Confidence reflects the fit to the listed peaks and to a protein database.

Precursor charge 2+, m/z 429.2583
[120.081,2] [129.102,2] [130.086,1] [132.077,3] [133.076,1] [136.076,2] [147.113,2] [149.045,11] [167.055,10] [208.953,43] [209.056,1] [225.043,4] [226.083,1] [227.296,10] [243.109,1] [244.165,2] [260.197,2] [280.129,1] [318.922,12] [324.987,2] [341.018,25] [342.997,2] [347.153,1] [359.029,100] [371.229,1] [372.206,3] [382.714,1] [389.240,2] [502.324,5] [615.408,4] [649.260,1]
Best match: NQLIELK
Reliability: 90%
Runners-up: none
Modifications: none | Calculated mass: 856.5018 Da | Bonds covered: 5 of 6 | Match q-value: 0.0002 | Source protein: Procollagen C-endopeptidase enhancer 2 (PCOLCE2, Q9UKZ9) | Organism: Homo sapiens | Precursor neutral mass: 856.502 Da | Order not fixed by the main ion series: N1-Q2
Ion assignments:
147.113 → y1
260.197 → y2
389.240 → y3
502.324 → y4
615.408 → y5
243.109 → b2
129.102 → y1-H2O
130.086 → y1-NH3
371.229 → y3-H2O
226.083 → b2-NH3

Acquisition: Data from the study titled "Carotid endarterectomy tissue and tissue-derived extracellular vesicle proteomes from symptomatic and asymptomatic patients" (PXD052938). Sample origin: Homo sapiens. Digestion protease: trypsin. Fragmentation was carried out by HCD, with Orbitrap Exploris 480 as the instrument.